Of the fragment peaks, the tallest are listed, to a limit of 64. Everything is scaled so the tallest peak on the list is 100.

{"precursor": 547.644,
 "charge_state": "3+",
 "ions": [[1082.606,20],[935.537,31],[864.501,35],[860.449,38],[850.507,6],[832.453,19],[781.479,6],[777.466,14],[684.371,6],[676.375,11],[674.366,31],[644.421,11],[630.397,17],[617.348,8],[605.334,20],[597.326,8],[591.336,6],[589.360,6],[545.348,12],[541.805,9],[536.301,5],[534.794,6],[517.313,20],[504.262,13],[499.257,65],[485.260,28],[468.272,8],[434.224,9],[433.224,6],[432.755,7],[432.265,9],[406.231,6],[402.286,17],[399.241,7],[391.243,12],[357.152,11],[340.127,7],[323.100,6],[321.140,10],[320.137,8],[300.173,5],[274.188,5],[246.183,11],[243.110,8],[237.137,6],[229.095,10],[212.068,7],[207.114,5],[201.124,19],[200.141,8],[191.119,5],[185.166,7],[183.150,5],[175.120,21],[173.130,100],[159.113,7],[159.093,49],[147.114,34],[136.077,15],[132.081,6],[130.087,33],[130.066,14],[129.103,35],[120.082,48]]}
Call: RFEALGWHVIWVK (confidence 99%)
Calculated mass: 1639.8987 Da; Share of listed intensity explained: 46%; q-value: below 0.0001; Stretches of unproven order: R1-E3
Interpreted peaks:
120.082: imm. F
129.103: y1-H2O
130.087: y1-NH3
147.114: y1
159.093: imm. W
246.183: y2
300.173: b5-H2O++
391.243: y6++
399.241: int(VIW)
432.265: y3
433.224: b3
499.257: b8++
504.262: b4
536.301: int(WHVI)
545.348: y4
605.334: b10++
617.348: b5
644.421: y5
674.366: b6
781.479: y6
832.453: a7
860.449: b7

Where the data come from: The sample is from Arabidopsis thaliana. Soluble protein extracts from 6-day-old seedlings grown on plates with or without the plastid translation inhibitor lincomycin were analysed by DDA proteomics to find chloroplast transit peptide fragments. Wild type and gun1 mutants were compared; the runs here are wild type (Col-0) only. Experimental condition: strain: Col-0; genotype: wild type; material: seedlings (cotyledons); treatment: lincomycin; time: 6 days after sowing; extract: soluble protein fraction. Digestion protease: trypsin. Instrument: Q Exactive.